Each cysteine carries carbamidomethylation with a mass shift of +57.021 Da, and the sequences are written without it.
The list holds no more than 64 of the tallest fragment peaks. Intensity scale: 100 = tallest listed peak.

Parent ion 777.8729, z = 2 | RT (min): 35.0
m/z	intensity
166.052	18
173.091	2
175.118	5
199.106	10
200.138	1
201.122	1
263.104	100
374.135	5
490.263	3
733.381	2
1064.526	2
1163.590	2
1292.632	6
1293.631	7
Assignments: 166.05 (y1 +M[Oxidation]) | 263.10 (y2 +P) | 173.09 (b2 +TA) | 733.38 (b7) | 1064.53 (b10 +TTE) | 1163.59 (b11 +V) | 1292.63 (b12 +E) | 199.11 (y2-64) | 374.14 (y3-18) | 200.14 (int. AK) | 201.12 (int. VT) | 490.26 (int. KDFV) | 1293.63 (b12 isotope)
Candidates:
1. TAAKDFVTTEVEPM[Oxidation], probability 90%
Molecular formula: C67H107N15O25S; Theoretical neutral mass: 1553.7283 Da; Mass error: +1.9 ppm; Matched intensity: 97%; Observed mass: 1553.731 Da; Termini: one end was not made by the enzyme; Order taken from the database: T1-A2, A3-V7, T8-E10

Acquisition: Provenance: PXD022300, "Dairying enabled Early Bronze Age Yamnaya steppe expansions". Recorded for this sample: organism: Homo sapiens; material: dental calculus (ancient). The protease used was trypsin. Acquisition instrument: Q Exactive HF.